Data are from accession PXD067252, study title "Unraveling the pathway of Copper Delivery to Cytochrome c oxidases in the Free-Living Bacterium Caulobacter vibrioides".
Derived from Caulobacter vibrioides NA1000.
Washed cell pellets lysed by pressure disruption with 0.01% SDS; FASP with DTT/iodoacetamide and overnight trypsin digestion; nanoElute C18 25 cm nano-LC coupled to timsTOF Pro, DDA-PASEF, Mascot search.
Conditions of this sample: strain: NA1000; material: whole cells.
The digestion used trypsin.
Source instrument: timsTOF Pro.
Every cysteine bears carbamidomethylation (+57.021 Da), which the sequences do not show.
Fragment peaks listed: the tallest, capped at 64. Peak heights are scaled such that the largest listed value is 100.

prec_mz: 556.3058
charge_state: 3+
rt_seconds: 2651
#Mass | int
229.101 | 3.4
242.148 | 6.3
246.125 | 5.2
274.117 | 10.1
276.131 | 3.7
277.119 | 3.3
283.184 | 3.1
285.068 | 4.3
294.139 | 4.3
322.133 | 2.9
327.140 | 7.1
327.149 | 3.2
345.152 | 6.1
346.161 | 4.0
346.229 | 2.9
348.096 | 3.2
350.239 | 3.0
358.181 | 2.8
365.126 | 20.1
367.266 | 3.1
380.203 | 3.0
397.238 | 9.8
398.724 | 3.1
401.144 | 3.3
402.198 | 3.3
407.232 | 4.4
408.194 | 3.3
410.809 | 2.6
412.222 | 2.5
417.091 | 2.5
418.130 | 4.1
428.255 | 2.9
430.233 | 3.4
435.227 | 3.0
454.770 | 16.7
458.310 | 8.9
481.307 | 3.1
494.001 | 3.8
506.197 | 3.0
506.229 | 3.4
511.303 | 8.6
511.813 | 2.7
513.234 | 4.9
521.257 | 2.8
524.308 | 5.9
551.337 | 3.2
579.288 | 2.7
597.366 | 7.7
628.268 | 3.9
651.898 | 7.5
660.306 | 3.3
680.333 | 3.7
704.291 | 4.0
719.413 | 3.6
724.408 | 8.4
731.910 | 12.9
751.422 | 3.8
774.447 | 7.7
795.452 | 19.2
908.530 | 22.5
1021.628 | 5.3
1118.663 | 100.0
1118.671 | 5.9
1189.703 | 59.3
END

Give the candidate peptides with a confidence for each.
GFCLAPLLAEHLVAR (prob. 99%)

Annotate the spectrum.
b3+ 365.126, y8++ 454.770, y4+ 458.310, y9++ 511.303, int PLLAE 524.308, y12++ 651.898, y6+ 724.408, y13++ 731.910, y7+ 795.452, y8+ 908.530, y9+ 1021.628, y10+ 1118.671, y11+ 1189.703